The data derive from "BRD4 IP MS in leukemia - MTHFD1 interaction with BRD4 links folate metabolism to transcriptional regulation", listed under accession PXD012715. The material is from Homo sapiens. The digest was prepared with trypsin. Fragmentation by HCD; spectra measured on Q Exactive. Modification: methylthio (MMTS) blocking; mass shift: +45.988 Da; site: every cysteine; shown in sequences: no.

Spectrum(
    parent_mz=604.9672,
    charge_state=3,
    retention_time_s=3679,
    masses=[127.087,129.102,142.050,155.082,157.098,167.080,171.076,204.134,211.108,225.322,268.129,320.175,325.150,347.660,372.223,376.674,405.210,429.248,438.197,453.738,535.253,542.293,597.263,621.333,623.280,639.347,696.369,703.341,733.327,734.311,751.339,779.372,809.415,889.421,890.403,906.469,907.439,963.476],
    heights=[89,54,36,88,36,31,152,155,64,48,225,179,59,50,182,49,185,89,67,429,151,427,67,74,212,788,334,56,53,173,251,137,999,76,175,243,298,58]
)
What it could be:
1) VGPP[Oxidation]GPSGNAGPP[Oxidation]GPP[Oxidation]GPAGK | low, 55%
2) VGPPGP[Oxidation]SGNAGPP[Oxidation]GPP[Oxidation]GPAGK | very low, 15%
Neutral mass: 1811.880 Da
Peaks accounted for for the leading candidate:
m/z 127.087: internal-GP-28
m/z 129.102: a2
m/z 155.082: internal-GP
m/z 157.098: b2
m/z 171.076: internal-P[Oxidation]G
m/z 204.134: y2
m/z 211.108: internal-PP[Oxidation]
m/z 268.129: internal-GPP[Oxidation]
m/z 320.175: y7^2
m/z 325.150: internal-GPP[Oxidation]G
m/z 372.223: y4
m/z 405.210: y9^2
m/z 429.248: y5
m/z 438.197: internal-P[Oxidation]GPP[Oxidation]G
m/z 453.738: y10^2
m/z 535.253: internal-PP[Oxidation]GPP[Oxidation]G
m/z 542.293: y6
m/z 639.347: y7
m/z 696.369: y8
m/z 779.372: b9
m/z 809.415: y9
m/z 889.421: b11-18
m/z 890.403: b11-17
m/z 906.469: y10
m/z 907.439: b11
m/z 963.476: y11